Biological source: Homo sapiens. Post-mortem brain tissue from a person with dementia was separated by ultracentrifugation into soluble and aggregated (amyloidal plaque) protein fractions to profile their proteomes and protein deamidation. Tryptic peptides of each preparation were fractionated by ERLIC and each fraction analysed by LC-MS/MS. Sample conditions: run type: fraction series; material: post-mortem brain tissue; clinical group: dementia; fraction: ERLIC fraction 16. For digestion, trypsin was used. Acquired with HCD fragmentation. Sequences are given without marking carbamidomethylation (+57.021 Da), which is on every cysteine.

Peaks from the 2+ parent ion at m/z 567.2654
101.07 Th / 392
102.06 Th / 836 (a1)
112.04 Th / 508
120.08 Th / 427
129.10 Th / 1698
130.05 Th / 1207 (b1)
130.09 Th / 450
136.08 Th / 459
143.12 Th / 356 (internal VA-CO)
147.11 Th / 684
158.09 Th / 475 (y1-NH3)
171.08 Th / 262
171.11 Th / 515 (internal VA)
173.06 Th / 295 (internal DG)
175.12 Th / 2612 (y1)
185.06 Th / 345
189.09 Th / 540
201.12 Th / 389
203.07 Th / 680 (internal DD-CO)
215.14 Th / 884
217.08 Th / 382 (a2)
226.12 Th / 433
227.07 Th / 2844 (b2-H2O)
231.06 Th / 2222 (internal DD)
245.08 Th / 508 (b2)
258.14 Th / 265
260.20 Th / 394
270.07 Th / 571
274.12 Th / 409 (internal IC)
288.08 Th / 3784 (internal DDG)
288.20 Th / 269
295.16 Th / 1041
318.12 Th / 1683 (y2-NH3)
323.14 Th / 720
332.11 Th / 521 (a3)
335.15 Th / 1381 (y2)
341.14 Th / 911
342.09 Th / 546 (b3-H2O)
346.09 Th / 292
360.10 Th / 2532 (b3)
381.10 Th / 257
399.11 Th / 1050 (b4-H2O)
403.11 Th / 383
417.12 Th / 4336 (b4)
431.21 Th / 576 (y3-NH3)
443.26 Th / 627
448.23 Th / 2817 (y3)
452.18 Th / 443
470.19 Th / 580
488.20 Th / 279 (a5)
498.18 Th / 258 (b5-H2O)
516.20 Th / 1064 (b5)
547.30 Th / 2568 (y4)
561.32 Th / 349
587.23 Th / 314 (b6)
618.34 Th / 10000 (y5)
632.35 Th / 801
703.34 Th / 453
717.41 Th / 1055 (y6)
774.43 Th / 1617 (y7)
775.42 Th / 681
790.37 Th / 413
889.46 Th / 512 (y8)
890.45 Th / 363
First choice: [Acetyl]-SDDGVAVICR [99%]
Monoisotopic mass: 1132.5183 Da
Precursor mass error: -1.8 ppm